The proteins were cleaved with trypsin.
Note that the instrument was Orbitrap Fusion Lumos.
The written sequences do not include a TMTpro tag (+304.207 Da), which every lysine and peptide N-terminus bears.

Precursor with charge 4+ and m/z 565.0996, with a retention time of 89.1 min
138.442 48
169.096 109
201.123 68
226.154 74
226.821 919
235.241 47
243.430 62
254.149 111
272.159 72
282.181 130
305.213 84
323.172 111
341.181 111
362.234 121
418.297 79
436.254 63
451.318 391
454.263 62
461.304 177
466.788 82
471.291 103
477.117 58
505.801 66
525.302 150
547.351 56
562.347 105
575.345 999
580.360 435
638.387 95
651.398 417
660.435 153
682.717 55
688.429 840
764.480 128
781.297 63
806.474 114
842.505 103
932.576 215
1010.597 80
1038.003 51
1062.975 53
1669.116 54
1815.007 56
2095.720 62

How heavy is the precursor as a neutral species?
2256.369 Da, obtained as 4 × (m/z − 1.00728).

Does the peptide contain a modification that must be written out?
No, none.

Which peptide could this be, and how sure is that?
GVNLPGVSIALPALAEK
Posterior probability: 99%

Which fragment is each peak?
b3: 575.345
b4: 688.429
y2: 580.360
y3: 651.398
y1: 451.318
y6: 932.576
b2: 461.304
a4: 660.435
int. PGVSIA: 525.302
int. ALP: 282.181
y4: 764.480
b1: 362.234
int. PGV: 254.149
int. PGVS: 341.181
int. PA: 169.096
y2-H2O: 562.347
b6: 842.505
intact tag: 305.213
y6++: 466.788
b8-H2O: 1010.597
int. SIA: 272.159
int. SI: 201.123
int. PGVSI: 454.263
a3: 547.351

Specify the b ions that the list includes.
b1, b2, b3, b4 and b6.